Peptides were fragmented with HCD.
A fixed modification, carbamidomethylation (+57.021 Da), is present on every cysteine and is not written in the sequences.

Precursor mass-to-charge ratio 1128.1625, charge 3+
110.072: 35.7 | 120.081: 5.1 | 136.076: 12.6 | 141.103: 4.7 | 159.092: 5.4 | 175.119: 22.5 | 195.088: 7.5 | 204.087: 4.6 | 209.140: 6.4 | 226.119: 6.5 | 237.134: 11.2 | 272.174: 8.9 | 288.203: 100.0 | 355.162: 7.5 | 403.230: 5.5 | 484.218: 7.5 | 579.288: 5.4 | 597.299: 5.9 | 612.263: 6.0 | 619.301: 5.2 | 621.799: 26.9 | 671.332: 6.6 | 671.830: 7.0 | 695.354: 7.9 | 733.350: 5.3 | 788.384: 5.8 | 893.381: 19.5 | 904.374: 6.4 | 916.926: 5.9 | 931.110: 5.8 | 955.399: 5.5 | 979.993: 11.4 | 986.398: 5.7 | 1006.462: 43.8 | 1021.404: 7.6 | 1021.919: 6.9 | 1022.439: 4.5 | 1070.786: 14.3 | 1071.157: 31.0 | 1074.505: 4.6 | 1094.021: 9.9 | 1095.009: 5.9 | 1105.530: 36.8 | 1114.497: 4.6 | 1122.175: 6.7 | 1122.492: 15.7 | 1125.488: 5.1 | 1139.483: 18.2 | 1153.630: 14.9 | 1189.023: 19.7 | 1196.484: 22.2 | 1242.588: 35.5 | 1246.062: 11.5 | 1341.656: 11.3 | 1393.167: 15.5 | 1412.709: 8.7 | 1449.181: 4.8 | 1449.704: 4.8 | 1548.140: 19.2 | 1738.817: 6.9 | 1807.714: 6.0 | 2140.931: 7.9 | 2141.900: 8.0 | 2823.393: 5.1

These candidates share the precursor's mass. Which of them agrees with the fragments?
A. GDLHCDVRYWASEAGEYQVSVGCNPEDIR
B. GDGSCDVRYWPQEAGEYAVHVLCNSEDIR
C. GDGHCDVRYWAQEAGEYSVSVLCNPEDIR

The peptide is GDGSCDVRYWPQEAGEYAVHVLCNSEDIR (B).

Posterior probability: 99%
Peaks accounted for:
- Imm-H, 110.07
- Imm-Y, 136.08
- Imm-W, 159.09
- y1, 175.12
- int VH-CO, 209.14
- int PQ, 226.12
- int VH, 237.13
- y2, 288.20
- int PQE, 355.16
- y3, 403.23
- int PQEAGE, 612.26
- y5, 619.30
- y10^2, 621.80
- y11^2, 671.33
- y11^2 M+1, 671.83
- y6, 733.35
- y13^2, 788.38
- y7, 893.38
- b16^2, 904.37
- y16^2, 916.93
- y8, 1006.46
- y19^2, 1094.02
- y9, 1105.53
- precursor-H2O^3, 1122.18
- precursor-NH3^3, 1122.49
- b20^2, 1139.48
- b21^2, 1189.02
- b10, 1196.48
- y10, 1242.59
- y11, 1341.66
- y12, 1412.71
- b27^2, 1548.14
- b16, 1807.71
- b19, 2140.93